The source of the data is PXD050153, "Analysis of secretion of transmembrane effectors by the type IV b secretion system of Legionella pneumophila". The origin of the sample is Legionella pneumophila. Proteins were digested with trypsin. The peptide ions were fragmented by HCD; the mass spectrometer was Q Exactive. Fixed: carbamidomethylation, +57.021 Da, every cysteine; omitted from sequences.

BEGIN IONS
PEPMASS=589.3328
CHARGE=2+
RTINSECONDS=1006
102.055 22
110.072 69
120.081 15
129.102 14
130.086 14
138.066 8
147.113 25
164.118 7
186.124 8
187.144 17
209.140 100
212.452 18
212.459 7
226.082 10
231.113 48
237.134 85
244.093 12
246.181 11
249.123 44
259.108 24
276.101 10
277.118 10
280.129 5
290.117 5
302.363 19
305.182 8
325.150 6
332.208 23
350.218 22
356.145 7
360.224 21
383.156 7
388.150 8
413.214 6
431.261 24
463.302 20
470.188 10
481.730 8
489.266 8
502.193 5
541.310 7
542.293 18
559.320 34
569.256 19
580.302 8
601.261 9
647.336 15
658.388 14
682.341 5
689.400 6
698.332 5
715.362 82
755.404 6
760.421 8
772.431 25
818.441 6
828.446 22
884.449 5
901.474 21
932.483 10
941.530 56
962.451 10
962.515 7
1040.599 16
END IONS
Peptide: HVIIPEENVK (tentative); HVLIPEENVK (tentative)
Leucine and isoleucine cannot be told apart here.
Explained peaks, assuming the first:
  147.113 y1
  246.181 y2
  360.224 y3
  489.266 y4
  715.362 y6
  828.446 y7
  941.530 y8
  1040.599 y9
  237.134 b2
  350.218 b3
  463.302 b4
  689.400 b6
  818.441 b7
  932.483 b8
  129.102 y1-18
  130.086 y1-17
  698.332 y6-17
  332.208 b3-18
  209.140 a2
  226.082 int EN-18
  244.093 int EN
  356.145 int PEE
  470.188 int PEEN
  569.256 int PEENV
  102.055 immonium E
  110.072 immonium H